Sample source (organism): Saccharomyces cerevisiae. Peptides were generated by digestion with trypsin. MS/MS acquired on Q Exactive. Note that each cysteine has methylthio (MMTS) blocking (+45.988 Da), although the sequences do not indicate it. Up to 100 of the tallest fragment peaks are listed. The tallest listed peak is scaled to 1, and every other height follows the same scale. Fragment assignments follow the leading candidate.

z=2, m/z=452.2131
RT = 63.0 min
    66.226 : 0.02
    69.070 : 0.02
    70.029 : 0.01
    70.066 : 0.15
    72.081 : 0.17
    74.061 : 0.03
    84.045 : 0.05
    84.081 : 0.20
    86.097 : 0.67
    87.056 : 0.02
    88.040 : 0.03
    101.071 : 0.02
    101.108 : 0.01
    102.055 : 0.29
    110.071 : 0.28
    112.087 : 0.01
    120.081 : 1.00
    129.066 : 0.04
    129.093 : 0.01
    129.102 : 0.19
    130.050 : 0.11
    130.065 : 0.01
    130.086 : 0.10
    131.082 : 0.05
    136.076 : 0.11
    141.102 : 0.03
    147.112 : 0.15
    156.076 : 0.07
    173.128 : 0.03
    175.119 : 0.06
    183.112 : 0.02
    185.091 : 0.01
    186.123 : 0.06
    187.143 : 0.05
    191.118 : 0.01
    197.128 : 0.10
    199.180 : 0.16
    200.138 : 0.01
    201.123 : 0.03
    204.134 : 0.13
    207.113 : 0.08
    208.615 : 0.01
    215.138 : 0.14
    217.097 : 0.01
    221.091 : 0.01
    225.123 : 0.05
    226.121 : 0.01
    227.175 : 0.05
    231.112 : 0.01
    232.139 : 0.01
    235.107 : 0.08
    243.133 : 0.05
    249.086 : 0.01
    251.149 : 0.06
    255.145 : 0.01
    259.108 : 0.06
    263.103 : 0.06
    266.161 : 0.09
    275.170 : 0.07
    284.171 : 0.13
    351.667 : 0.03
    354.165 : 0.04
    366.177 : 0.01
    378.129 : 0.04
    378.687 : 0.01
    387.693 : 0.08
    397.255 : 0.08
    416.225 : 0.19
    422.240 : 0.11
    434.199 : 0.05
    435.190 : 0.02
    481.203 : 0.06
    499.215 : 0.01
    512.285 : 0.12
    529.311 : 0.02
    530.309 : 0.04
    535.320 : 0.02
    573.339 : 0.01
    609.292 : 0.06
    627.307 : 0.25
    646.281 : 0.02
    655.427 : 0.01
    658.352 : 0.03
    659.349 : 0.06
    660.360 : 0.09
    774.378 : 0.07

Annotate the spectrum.
147.112 [y(1)], 284.171 [y(2)], 397.255 [y(3)], 512.285 [y(4)], 627.307 [y(5)], 774.378 [y(6)], 387.693 [y(6)^2+], 130.050 [b(1)], 129.102 [y(1)-H2O], 130.086 [y(1)-NH3], 266.161 [y(2)-H2O], 378.687 [y(6)-H2O^2+], 259.108 [b(2)-H2O], 102.055 [a(1)], 235.107 [FD-CO internal], 251.149 [LH internal], 263.103 [FD internal], 366.177 [DLH internal], 378.129 [FDD internal], 481.203 [DDLH internal], 84.081 [imm(K-NH3)], 86.097 [imm(L/I)], 88.040 [imm(D)], 101.108 [imm(K)], 110.071 [imm(H)], 120.081 [imm(F)]

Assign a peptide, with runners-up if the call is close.
(ac)-SFDDLHK
Estimated probability: 99%